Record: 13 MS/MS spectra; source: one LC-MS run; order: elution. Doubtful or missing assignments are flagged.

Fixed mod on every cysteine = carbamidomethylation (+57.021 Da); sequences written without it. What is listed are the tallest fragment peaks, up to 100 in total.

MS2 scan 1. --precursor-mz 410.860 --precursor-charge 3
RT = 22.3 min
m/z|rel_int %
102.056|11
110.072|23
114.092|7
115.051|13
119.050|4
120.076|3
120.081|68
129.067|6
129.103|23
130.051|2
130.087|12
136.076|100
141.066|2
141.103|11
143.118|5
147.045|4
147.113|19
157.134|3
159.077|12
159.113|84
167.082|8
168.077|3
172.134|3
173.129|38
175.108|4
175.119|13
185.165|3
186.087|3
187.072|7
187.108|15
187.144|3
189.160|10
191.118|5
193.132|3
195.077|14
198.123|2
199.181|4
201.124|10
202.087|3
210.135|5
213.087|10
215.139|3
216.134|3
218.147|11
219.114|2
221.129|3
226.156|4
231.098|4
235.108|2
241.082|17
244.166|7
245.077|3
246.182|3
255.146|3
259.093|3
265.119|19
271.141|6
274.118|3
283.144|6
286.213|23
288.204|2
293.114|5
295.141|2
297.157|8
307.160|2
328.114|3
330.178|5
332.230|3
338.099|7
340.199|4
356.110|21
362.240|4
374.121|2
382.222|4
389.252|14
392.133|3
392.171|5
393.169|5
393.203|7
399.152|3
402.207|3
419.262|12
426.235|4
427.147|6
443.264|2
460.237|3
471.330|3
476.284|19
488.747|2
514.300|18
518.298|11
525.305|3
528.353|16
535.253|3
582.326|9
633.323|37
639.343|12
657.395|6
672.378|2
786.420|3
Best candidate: EEDAFYSK(gg)K
Confidence in the match: highly likely
PTMs: a diglycine remnant of ubiquitin on K8
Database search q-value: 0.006
Interpreted peaks:
a1	102.056
Imm-F	120.081
y1-18	129.103
y1-17	130.087
Imm-Y	136.076
y1	147.113
a2	231.098
b2-18	241.082
b2	259.093
b3-18	356.110
b3	374.121
y2	389.252
b4-18	427.147
y3	476.284
y4	639.343
y5	786.420

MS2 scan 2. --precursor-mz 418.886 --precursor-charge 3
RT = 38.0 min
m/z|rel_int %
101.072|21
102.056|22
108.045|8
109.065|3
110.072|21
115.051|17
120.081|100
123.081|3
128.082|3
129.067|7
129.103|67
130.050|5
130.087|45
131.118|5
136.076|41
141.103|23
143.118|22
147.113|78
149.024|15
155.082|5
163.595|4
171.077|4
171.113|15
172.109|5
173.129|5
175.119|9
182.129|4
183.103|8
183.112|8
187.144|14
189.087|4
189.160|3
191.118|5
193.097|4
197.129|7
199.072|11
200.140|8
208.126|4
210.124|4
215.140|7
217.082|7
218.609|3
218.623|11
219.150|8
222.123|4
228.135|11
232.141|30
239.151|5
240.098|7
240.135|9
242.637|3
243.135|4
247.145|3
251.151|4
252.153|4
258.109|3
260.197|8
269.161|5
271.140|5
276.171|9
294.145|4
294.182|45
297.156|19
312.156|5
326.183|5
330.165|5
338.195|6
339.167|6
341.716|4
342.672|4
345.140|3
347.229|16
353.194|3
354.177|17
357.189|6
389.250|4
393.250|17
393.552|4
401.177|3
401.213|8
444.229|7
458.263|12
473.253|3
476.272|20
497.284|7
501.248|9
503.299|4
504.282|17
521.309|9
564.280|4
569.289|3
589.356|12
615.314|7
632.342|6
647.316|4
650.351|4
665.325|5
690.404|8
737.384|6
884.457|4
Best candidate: QK(gg)FSEQVFK
Confidence in the match: highly likely
PTMs: a diglycine remnant of ubiquitin on K2
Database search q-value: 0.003
Interpreted peaks:
a1	101.072
Imm-E	102.056
Imm-F	120.081
y1-18	129.103
y1-17	130.087
y1	147.113
y3(2+)	197.129
y2-18	276.171
y2	294.182
SEQ internal	345.140
b2-18	353.194
b2-17	354.177
y3	393.250
b3-17	501.248
y4-18	503.299
y4-17	504.282
y4	521.309
y5-18	632.342
y5	650.351
y6	737.384
y7	884.457

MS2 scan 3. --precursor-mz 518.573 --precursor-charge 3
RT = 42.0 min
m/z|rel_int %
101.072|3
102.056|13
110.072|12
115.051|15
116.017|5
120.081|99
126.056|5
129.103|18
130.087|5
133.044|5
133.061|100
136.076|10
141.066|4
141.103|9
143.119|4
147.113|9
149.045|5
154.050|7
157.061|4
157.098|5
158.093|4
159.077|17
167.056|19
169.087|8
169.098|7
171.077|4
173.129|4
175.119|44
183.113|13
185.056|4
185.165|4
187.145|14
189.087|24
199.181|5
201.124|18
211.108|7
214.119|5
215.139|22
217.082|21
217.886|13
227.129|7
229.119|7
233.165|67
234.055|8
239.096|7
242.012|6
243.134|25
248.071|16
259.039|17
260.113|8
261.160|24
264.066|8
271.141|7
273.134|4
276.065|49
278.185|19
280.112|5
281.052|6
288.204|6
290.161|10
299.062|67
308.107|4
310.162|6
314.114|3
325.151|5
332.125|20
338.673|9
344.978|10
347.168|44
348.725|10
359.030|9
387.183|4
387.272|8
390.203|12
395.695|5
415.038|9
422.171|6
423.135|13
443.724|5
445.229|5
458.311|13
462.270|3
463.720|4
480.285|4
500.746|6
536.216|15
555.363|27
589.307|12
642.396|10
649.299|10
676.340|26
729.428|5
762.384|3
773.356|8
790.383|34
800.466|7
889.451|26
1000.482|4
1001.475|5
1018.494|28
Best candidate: DCFIEVNSK(gg)GDR
Confidence in the match: almost certain
PTMs: a diglycine remnant of ubiquitin on K9
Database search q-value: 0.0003
Interpreted peaks:
Imm-E	102.056
Imm-F	120.081
Imm-C(cam)	133.044
y1-17	158.093
y1	175.119
a2	248.071
b2	276.065
y5(2+)	338.673
y3	347.168
y6-17(2+)	387.183
FIE internal	390.203
y6(2+)	395.695
b3	423.135
y7(2+)	445.229
y8-18(2+)	500.746
b4	536.216
y4	589.307
y5	676.340
y6-17	773.356
y6	790.383
y7	889.451
y8-18	1000.482
y8-17	1001.475
y8	1018.494

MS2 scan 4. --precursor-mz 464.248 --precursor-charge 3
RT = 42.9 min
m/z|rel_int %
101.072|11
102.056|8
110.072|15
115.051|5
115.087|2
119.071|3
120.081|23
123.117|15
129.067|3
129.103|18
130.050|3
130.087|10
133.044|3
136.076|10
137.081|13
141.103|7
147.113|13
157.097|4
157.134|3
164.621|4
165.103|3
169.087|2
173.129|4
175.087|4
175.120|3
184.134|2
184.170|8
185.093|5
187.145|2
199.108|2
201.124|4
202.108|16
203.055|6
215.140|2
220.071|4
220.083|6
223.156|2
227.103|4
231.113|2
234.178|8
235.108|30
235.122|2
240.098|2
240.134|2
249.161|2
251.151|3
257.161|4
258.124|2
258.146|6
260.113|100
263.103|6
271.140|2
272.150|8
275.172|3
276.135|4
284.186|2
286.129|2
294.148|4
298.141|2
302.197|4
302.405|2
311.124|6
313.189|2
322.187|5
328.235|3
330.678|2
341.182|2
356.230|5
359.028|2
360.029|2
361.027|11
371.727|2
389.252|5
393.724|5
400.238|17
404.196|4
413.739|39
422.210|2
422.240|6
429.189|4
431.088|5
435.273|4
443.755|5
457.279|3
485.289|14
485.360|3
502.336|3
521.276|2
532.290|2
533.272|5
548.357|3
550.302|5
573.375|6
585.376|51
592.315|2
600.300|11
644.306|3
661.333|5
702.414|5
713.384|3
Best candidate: K(gg)LEDLQQFQK
Confidence in the match: highly likely
PTMs: a diglycine remnant of ubiquitin on K1
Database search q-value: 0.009
Interpreted peaks:
Imm-Q	101.072
Imm-E	102.056
Imm-F	120.081
y1-18	129.103
y1-17	130.087
y1	147.113
y2-18	257.161
y2-17	258.146
y2	275.172
a2	328.235
b2	356.230
y3	422.240
a3	457.279
y4-18	532.290
y4-17	533.272
y4	550.302
b4	600.300
y5-17	661.333
b5	713.384

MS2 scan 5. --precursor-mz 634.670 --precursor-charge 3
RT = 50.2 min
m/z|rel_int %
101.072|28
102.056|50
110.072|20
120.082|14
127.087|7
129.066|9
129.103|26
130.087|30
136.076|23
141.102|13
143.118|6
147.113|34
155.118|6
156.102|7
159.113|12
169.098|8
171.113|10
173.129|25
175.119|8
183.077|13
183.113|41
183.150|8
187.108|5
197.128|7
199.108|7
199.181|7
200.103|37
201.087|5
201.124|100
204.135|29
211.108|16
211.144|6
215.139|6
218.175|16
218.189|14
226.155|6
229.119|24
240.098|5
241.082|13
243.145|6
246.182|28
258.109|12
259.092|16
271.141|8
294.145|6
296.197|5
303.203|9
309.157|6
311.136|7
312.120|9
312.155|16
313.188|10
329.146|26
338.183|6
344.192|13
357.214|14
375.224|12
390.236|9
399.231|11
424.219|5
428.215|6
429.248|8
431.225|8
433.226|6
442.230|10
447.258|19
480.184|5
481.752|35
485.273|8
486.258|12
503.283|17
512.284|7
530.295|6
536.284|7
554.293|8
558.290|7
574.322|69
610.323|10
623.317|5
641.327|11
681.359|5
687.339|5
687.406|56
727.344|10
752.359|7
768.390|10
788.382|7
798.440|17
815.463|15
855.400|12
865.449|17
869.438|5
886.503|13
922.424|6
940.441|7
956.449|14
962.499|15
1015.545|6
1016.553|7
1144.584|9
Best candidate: EVTK(gg)SVEEAQLAQEVK
Confidence in the match: highly likely
PTMs: a diglycine remnant of ubiquitin on K4
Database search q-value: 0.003
Interpreted peaks:
Imm-Q	101.072
a1	102.056
y1-18	129.103
y1-17	130.087
y1	147.113
SV-28 internal	159.113
SV-18 internal	169.098
EA-18 internal	183.077
SV internal	187.108
AQ internal	200.103
EA internal	201.087
a2	201.124
b2-18	211.108
b2	229.119
QE-18 internal	240.098
EE-18 internal	241.082
y2	246.182
QE internal	258.109
EE internal	259.092
EAQ-18 internal	311.136
b3-18	312.155
AQL internal	313.188
EAQ internal	329.146
TK(gg) internal	344.192
y3-18	357.214
y3	375.224
y7-18(2+)	399.231
AQEV internal	428.215
K(gg)SV internal	429.248
TK(gg)S internal	431.225
EAQL internal	442.230
y4-18	485.273
y4-17	486.258
y4	503.283
VTK(gg)S internal	530.295
b4-18	554.293
K(gg)SVE internal	558.290
y5	574.322
b5-18	641.327
y6	687.406
y7-17	798.440
y7	815.463
b7-18	869.438
y8	886.503
y9	1015.545
y9 13C	1016.553
y10	1144.584

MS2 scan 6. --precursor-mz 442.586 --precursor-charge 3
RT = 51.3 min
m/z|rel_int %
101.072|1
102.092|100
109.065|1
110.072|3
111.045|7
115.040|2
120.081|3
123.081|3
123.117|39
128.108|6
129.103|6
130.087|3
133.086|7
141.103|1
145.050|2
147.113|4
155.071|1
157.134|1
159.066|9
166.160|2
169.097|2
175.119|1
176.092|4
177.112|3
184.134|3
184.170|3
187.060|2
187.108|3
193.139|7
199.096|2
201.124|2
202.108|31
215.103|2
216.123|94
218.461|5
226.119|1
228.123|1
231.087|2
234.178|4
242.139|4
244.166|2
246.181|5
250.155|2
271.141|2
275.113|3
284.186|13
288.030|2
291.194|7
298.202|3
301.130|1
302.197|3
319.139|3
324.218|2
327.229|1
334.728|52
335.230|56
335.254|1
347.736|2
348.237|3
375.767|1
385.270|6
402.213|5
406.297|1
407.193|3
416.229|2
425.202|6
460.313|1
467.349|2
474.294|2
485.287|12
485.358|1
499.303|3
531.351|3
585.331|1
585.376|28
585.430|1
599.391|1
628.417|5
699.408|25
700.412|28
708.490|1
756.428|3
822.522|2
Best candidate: VDLK(gg)GPQIDVK
Confidence in the match: more likely than not
Interpreted peaks:
Imm-Q	101.072
y1-18	129.103
y1-17	130.087
y1	147.113
a2	187.108
b2	215.103
y2	246.181
y4	474.294
y5-17	585.331
y6	699.408
y7	756.428

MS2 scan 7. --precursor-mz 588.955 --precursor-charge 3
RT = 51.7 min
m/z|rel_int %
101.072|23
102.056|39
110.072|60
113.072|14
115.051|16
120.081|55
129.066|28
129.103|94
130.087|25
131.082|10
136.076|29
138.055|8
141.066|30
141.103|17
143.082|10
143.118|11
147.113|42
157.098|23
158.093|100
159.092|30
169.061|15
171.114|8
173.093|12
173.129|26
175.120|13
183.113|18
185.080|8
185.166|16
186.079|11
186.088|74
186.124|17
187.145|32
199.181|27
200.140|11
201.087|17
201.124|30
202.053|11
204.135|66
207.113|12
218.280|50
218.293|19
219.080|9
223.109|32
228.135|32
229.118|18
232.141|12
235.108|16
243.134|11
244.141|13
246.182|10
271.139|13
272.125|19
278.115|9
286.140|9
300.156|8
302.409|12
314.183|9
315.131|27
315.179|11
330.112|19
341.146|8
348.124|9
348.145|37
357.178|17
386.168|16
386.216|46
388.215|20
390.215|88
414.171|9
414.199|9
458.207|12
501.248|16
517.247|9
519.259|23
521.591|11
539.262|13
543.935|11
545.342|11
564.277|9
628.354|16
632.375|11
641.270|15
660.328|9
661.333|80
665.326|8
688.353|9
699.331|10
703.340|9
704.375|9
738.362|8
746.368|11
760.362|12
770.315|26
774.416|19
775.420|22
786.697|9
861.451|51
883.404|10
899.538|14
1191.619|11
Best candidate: AGVEAM(ox)SK(gg)SLAAEWGK
Confidence in the match: highly likely
PTMs: oxidation on M6 and a diglycine remnant of ubiquitin on K8
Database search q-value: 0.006
Interpreted peaks:
a2	101.072
Imm-E	102.056
b2	129.066
y1-18	129.103
y1-17	130.087
y1	147.113
Imm-W	159.092
y2-18	186.124
a3	200.140
y2	204.135
b3	228.135
AAE internal	272.125
GVE internal	286.140
VEA internal	300.156
EAM(ox)-18 internal	330.112
EAM(ox) internal	348.124
b4	357.178
y3	390.215
AAEW internal	458.207
y4-18	501.248
y4	519.259
y11-18(2+)	660.328
y6	661.333
y13-18(2+)	760.362
y7	774.416
y8	861.451

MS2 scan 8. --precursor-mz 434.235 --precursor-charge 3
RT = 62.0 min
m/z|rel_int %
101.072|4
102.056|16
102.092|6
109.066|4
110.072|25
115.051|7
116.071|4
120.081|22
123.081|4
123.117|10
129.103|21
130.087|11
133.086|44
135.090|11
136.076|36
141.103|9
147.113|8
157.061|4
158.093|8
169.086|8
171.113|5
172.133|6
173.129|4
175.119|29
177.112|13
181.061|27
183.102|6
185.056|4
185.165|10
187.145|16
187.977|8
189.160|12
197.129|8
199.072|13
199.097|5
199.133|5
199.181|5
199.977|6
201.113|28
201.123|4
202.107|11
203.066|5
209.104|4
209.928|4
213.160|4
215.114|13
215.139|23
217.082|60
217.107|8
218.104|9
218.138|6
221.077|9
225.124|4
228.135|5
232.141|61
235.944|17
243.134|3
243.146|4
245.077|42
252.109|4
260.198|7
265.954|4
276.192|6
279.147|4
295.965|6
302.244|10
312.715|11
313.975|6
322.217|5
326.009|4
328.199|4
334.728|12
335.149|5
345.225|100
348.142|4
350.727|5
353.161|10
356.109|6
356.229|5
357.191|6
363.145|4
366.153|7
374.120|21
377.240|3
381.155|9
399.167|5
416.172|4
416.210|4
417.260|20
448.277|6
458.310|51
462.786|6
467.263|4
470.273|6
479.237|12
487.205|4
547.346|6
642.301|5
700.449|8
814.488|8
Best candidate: NDEELNKLLGR
Confidence in the match: more likely than not
Interpreted peaks:
Imm-E	102.056
y1-17	158.093
y1	175.119
y2-17	215.114
y2	232.141
y3-17	328.199
y3	345.225
y6(2+)	350.727
DEE-18 internal	356.109
LNK internal	356.229
DEE internal	374.120
y4	458.310
y8-18(2+)	462.786
DEEL internal	487.205
y6	700.449

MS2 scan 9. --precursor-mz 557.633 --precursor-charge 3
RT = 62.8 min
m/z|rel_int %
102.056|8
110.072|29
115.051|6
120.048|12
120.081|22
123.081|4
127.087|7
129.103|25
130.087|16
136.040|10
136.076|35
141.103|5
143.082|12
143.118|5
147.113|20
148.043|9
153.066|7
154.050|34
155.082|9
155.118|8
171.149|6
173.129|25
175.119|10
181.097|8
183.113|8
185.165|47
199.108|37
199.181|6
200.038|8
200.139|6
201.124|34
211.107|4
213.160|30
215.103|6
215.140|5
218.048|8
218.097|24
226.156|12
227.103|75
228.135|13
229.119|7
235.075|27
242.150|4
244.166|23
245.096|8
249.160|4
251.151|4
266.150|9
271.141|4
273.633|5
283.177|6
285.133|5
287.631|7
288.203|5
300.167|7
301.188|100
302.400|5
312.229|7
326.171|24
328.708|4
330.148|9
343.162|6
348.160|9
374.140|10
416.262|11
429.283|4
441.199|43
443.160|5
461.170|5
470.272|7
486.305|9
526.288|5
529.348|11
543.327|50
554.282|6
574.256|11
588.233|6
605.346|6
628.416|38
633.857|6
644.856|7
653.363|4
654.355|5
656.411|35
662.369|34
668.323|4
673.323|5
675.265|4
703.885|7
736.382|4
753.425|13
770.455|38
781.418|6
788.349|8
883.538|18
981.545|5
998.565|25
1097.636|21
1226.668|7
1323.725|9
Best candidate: ISM(ox)PEVDLNLK(gg)GPK
Confidence in the match: almost certain
PTMs: oxidation on M3 and a diglycine remnant of ubiquitin on K11
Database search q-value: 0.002
Interpreted peaks:
Imm-E	102.056
y1-18	129.103
y1-17	130.087
y1	147.113
a2	173.129
b2-18	183.113
b2	201.124
y2-18	226.156
y2	244.166
y3-18	283.177
y3	301.188
PEV internal	326.171
y5(2+)	328.708
b3-18	330.148
DLN internal	343.162
b3	348.160
M(ox)PE internal	374.140
PEVD internal	441.199
SM(ox)PE internal	461.170
NLK(gg) internal	470.272
y4	543.327
PEVDL internal	554.282
b5	574.256
y11-18(2+)	653.363
y5	656.411
y11(2+)	662.369
PEVDLN internal	668.323
b6	673.323
y6-17	753.425
y6	770.455
b7	788.349
y7	883.538
y8-17	981.545
y8	998.565
y9	1097.636
y10	1226.668
y11	1323.725

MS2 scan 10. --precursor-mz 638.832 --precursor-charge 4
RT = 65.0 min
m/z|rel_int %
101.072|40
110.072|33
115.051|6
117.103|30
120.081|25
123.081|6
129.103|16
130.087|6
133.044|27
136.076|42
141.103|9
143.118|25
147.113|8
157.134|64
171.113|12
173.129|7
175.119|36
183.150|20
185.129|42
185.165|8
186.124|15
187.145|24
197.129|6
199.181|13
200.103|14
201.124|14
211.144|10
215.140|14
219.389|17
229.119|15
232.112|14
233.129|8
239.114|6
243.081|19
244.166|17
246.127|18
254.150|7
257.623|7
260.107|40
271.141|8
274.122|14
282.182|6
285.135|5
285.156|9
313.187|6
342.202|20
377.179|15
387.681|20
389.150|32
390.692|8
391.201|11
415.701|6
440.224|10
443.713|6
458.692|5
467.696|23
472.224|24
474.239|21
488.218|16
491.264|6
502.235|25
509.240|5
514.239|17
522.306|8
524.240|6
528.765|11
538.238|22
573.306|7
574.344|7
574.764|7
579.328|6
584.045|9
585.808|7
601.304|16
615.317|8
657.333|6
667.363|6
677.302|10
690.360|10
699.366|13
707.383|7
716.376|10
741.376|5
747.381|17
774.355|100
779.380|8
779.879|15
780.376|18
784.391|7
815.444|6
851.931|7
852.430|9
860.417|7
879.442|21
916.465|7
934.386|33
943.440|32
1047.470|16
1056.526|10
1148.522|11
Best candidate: LAQGLTHLGK(gg)GTLTLCPYHSDR
Confidence in the match: almost certain
PTMs: a diglycine remnant of ubiquitin on K10
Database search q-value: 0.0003
Interpreted peaks:
Imm-Q	101.072
Imm-H	110.072
Imm-C(cam)	133.044
Imm-Y	136.076
a2	157.134
y1	175.119
b2	185.129
y4(2+)	257.623
b3	313.187
y3	377.179
y6(2+)	387.681
y7-18(2+)	458.692
y7(2+)	467.696
TLCP internal	472.224
y4	514.239
y8(2+)	524.240
y9(2+)	574.764
y5	677.302
y19(3+)	747.381
y6	774.355
y15(2+)	916.465
y7	934.386
y8	1047.470
y9	1148.522

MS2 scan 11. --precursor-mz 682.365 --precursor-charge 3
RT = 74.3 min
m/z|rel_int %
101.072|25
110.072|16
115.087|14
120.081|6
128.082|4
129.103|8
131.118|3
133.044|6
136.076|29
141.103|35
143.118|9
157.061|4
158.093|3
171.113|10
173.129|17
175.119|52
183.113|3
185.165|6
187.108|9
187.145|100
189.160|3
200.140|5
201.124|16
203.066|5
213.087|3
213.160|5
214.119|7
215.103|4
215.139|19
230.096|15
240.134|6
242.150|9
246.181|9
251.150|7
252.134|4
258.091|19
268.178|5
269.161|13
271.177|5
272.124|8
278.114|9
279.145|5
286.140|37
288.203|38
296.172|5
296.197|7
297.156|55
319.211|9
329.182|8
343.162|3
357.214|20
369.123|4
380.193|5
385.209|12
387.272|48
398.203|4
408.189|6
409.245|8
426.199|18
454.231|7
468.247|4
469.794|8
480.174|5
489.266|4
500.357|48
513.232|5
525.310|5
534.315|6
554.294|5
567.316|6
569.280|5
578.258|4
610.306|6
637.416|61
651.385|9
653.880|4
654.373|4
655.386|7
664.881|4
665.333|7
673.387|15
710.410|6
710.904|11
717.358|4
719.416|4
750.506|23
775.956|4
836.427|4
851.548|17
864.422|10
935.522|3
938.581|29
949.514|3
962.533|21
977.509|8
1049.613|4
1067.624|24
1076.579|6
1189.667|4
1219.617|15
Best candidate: LGDVISIQPCPDVKYGKR
Confidence in the match: about even
Interpreted peaks:
Imm-Q	101.072
Imm-C(cam)	133.044
Imm-Y	136.076
a2	143.118
y1-17	158.093
b2	171.113
y1	175.119
b3	286.140
a4	357.214
b4	385.209
b6-18	567.316
y10(2+)	610.306
y5	651.385
y11-18(2+)	665.333
y8	962.533
y10	1219.617

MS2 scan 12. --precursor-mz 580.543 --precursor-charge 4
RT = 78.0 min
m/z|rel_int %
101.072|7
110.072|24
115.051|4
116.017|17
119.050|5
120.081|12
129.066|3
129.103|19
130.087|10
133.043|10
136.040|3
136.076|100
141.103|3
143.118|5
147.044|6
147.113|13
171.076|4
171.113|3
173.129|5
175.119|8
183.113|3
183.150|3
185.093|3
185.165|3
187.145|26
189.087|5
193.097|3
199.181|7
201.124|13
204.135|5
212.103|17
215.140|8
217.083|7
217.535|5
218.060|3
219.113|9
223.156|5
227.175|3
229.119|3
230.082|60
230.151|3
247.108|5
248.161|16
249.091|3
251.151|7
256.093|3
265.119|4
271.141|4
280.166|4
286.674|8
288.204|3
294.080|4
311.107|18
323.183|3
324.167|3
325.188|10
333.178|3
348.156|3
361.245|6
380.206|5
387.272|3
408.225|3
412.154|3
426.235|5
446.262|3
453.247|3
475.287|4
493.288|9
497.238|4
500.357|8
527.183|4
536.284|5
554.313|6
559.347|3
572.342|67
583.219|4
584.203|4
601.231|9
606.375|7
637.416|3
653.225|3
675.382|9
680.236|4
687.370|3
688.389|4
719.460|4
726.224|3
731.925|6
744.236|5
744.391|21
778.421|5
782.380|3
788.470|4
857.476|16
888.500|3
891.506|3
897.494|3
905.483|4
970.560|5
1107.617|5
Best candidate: YM(ox)TDGCLLK(gg)HILGDPNLTK
Confidence in the match: almost certain
PTMs: oxidation on M2 and a diglycine remnant of ubiquitin on K9
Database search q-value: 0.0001
Interpreted peaks:
Imm-H	110.072
y1-18	129.103
y1-17	130.087
Imm-C(cam)	133.043
Imm-Y	136.076
LG-28 internal	143.118
y1	147.113
LG internal	171.113
LT-28 internal	187.145
TD-28 internal	189.087
LL-28 internal	199.181
PN internal	212.103
LT internal	215.140
TD internal	217.083
GC internal	218.060
HI-28 internal	223.156
LL internal	227.175
y2-18	230.151
b2-64	247.108
y2	248.161
M(ox)T internal	249.091
HI internal	251.151
y5(2+)	286.674
b2	311.107
PNL internal	325.188
b3-64	348.156
y3	361.245
K(gg)H internal	380.206
b3	412.154
PNLT internal	426.235
y4	475.287
LK(gg)H internal	493.288
b4	527.183
y10(2+)	554.313
y5	572.342
b5	584.203
LLK(gg)H internal	606.375
y11(2+)	675.382
b6-64	680.236
y6	687.370
b6-18	726.224
y12(2+)	731.925
b6	744.236
y7	744.391
y13(2+)	788.470
y8	857.476
y9	970.560
y10	1107.617

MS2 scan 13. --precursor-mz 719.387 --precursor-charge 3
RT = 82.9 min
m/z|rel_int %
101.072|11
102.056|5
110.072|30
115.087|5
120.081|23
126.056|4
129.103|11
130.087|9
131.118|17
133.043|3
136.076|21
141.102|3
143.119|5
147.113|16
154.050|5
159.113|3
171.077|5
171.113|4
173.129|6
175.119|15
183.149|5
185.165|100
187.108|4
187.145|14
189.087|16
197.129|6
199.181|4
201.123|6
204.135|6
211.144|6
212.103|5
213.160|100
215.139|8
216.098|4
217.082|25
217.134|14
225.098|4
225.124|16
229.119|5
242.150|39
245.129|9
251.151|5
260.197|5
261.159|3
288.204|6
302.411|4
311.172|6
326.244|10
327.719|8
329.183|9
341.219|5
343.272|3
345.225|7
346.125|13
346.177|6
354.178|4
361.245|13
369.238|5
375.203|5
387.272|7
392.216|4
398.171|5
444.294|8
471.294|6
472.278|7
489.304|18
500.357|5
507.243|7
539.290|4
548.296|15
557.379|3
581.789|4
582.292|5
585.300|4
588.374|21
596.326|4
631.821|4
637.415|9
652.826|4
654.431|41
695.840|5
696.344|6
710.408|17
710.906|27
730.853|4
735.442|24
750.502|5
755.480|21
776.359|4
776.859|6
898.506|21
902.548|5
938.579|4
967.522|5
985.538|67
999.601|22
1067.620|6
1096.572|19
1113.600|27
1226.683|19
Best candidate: SEELNK(gg)DLNPFTPLVGIR
Confidence in the match: almost certain
PTMs: a diglycine remnant of ubiquitin on K6
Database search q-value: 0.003
Interpreted peaks:
Imm-E	102.056
Imm-F	120.081
y1	175.119
a2	189.087
b2	217.082
y2	288.204
y6(2+)	327.719
y3	345.225
b3	346.125
y7-18(2+)	369.238
y4	444.294
y5	557.379
y6	654.431
y7	755.480
y8	902.548
y9	999.601
Further peaks fit a co-eluting peptide: LVIQSYFVQTLK [z=2] - y1 147.113, b2 213.160, y2 260.197, b3 326.244, y3 361.245, y4 489.304, y5 588.374, y6 735.442, y7 898.506, y8 985.538, y9 1113.600, y10 1226.683

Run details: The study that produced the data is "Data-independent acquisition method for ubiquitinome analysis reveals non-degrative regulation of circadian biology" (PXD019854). Organism of origin: Homo sapiens. The study develops a data-independent acquisition workflow for antibody-enriched diGly (ubiquitin remnant) peptides and applies it to TNF signaling and the circadian ubiquitinome in human cell lines. Sample conditions: strain: U2OS; material: cells; treatment: MG132 (proteasome inhibitor); dose: 10 µM; time: 4 h; medium: DMEM with 10% fetal bovine serum; extract: diGly (K-ε-GG) antibody enrichment; fraction: pool P2. Digest: trypsin. MS instrument: Q Exactive | fragmentation: HCD.